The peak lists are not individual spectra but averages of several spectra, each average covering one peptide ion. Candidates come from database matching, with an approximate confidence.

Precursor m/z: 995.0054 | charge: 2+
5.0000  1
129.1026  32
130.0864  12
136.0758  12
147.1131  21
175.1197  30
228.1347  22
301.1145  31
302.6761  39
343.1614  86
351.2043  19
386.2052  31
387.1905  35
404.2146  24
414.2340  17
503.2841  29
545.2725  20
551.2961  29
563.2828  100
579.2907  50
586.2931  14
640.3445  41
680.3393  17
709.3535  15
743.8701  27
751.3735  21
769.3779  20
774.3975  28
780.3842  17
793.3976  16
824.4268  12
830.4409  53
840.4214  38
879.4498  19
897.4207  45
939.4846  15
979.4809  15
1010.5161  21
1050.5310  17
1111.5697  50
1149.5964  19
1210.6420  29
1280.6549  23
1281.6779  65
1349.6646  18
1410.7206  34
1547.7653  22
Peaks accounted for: 147.1131 -> y1 | 404.2146 -> y3 | 503.2841 -> y4 | 640.3445 -> y5 | 769.3779 -> y6 | 840.4214 -> y7 | 939.4846 -> y8 | 1010.5161 -> y9 | 1111.5697 -> y10 | 1210.6420 -> y11 | 1281.6779 -> y12 | 1410.7206 -> y13 | 1547.7653 -> y14 | 774.3975 -> y14²⁺ | 228.1347 -> b2 | 343.1614 -> b3 | 579.2907 -> b5 | 979.4809 -> b9 | 1050.5310 -> b10 | 1149.5964 -> b11 | 1349.6646 -> b13 | 743.8701 -> b14²⁺ | 793.3976 -> b15²⁺ | 129.1026 -> y1-H2O | 130.0864 -> y1-NH3 | 386.2052 -> y3-H2O | 387.1905 -> y3-NH3 | 751.3735 -> y6-H2O | 551.2961 -> a5
What it could be:
- LNDVHEAVTAVAEHVQEK (confidence 99%)
Chemical formula: C85H137N25O30; Calculated mass: 1987.9963 Da; Share of listed intensity explained: 64%

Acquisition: The sample is from Escherichia coli. Fragmented by HCD.